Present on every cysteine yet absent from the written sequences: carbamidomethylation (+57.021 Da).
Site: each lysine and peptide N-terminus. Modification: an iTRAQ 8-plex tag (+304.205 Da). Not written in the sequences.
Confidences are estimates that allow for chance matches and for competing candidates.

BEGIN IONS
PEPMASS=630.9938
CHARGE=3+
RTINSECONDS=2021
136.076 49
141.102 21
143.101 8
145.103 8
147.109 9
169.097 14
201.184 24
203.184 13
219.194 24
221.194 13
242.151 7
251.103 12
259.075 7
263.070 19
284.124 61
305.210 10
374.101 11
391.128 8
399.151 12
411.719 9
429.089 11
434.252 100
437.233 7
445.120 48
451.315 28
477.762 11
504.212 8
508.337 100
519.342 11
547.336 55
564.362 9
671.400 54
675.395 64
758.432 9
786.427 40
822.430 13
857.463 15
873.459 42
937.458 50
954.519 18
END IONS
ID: ELQM[Oxidation]DPADYGK, 0.99
Modified residues: oxidation on M4
Chemical formula: C68[13C]14H131N19[15N]2O27S
Mass error: -3.1 ppm
Cleavages seen: 10 of 10
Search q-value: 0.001
Measured neutral mass: 1889.960 Da
Residues whose order the peaks leave open: none
Ions assigned:
451.315  y1 +K
508.337  y2 +G
671.400  y3 +Y
786.427  y4 +D
857.463  y5 +A
954.519  y6 +P
477.762  y6^2
434.252  b1 +E
547.336  b2 +L
675.395  b3 +Q
822.430  b4 +M[Oxidation]
937.458  b5 +D
758.432  b4-CH4SO
873.459  b5-CH4SO
519.342  a2
141.102  internal-PA-CO
169.097  internal-PA
242.151  internal-LQ
263.070  internal-M[Oxidation]D
284.124  internal-DPA
391.128  internal-QM[Oxidation]D
399.151  internal-DPAD
504.212  internal-LQM[Oxidation]D
136.076  Imm-Y
305.210  whole tag

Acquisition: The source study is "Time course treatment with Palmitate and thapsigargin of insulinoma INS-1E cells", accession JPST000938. Taxon: Rattus rattus. The sample: material: INS-1E insulinoma cells; strain: INS-1E. The enzyme used for digestion was trypsin. The instrument in this experiment was LTQ Orbitrap Velos; ions were fragmented by HCD.